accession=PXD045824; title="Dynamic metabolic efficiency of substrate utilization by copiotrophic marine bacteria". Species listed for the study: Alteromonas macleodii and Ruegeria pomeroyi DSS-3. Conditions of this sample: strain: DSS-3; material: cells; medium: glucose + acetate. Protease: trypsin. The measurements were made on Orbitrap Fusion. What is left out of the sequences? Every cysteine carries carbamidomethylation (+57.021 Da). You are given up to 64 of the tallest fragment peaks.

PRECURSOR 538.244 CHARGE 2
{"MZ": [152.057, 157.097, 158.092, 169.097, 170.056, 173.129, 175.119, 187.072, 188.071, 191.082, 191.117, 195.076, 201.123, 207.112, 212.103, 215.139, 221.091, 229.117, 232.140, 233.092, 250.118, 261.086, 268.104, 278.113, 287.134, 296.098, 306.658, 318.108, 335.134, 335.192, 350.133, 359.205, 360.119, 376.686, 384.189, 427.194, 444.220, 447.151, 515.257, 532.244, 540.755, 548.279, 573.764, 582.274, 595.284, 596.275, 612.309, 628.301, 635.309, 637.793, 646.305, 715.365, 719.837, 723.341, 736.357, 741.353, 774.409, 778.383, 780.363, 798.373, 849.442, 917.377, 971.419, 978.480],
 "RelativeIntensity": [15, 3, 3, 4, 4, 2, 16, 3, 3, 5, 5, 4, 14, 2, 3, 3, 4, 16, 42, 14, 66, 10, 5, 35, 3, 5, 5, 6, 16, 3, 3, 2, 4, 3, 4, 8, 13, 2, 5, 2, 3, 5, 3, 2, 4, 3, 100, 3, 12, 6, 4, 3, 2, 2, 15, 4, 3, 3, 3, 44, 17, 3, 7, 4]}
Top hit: NYGEPAPDGR
Reliability: confident, 99%
Modifications: none
Theoretical neutral mass: 1074.4730 Da
Cleavages seen: 7 of 9
Source protein: ExoV domain protein (SPO2019, Q5LRV4)
Position in protein: 60-69
Assigned peaks: 158.092 = y1-NH3; 169.097 = int PA; 175.119 = y1; 187.072 = int GE; 221.091 = int YG; 232.140 = y2; 250.118 = a2; 261.086 = b2-NH3; 278.113 = b2; 306.658 = y6^2; 318.108 = b3-NH3; 335.134 = b3; 350.133 = int YGE; 427.194 = y4-NH3; 444.220 = y4; 447.151 = b4-NH3; 515.257 = y5; 595.284 = y6-NH3; 612.309 = y6; 723.341 = y7-H2O; 741.353 = y7; 780.363 = y8-H2O; 798.373 = y8